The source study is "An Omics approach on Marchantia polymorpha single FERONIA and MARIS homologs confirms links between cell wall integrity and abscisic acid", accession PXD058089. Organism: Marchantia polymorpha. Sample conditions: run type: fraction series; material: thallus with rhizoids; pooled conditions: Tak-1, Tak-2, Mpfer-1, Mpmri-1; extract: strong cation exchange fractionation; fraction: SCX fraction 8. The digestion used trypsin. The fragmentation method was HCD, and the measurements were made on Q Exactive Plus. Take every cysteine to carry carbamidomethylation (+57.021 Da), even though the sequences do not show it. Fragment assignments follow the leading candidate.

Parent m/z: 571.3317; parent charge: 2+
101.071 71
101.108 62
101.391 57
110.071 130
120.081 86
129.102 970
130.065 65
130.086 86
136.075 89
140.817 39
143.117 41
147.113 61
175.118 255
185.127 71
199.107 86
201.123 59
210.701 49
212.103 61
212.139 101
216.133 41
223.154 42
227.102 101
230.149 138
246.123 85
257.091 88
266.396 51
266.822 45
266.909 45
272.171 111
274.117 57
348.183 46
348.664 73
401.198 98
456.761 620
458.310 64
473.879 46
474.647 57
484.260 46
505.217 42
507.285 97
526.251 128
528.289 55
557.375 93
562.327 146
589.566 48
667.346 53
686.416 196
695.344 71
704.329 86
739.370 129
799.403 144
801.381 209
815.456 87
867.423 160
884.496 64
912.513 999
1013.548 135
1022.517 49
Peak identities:
175.12 → y1 +R
458.31 → y4 +AVL
557.38 → y5 +V
686.42 → y6 +E
815.46 → y7 +E
912.51 → y8 +P
456.76 → y8 2+
1013.55 → y9 +T
507.29 → y9 2+
230.15 → b2 +KT
212.14 → b2-H2O
101.11 → a1
562.33 → precursor-H2O 2+
199.11 → int. TP
227.10 → int. PE
526.25 → int. PEEVA
Rank 1: KTPEEVAVLR
Estimated probability: 0.99
Formula: C50H88N14O16 | Calculated monoisotopic mass: 1140.6503 Da | Matched intensity: 45% | Backbone bonds with an ion: 7 of 9 | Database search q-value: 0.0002 | Precursor neutral mass: 1140.649 Da | Order not shown by the fragments: A7-L9